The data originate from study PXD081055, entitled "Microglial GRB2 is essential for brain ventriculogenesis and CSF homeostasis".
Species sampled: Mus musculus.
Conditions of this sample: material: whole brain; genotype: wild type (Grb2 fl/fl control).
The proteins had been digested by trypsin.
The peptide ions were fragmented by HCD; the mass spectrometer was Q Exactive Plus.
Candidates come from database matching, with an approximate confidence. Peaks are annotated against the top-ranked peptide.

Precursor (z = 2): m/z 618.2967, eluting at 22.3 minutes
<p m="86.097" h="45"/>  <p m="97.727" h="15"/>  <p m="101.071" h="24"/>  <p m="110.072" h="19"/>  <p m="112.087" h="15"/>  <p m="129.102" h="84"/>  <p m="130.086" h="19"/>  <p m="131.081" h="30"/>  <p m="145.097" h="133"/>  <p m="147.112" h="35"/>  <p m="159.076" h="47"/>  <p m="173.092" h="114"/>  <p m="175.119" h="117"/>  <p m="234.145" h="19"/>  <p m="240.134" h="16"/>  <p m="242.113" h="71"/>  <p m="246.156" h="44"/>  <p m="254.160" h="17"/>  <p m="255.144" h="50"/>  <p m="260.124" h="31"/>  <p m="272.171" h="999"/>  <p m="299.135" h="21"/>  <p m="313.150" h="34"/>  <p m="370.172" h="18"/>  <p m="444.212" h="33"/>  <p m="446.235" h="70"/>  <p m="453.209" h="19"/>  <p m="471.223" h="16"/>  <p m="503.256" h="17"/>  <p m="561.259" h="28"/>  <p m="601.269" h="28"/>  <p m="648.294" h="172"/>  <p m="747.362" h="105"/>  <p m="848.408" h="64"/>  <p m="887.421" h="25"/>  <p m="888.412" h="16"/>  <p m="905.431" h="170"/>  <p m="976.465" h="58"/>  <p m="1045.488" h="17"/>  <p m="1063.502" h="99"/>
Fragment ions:
  175.119 y1
  246.156 y2
  446.235 y4
  561.259 y5
  648.294 y6
  747.362 y7
  848.408 y8
  905.431 y9
  976.465 y10
  1063.502 y11
  173.092 b2
  260.124 b3
  887.421 y9-H2O
  888.412 y9-NH3
  444.212 y9-H2O++
  1045.488 y11-H2O
  242.113 b3-H2O
  313.150 b4-H2O
  370.172 b5-H2O
  471.223 b6-H2O
  145.097 a2
  131.081 int. AS-CO
  159.076 int. AS
  112.087 immonium R-NH3
Rank 1: TASAGTVSDAEAR, probability 0.99
PTMs: none
Calculated monoisotopic mass: 1234.5790 Da
Precursor error: -0.1 ppm
Explained intensity: 52%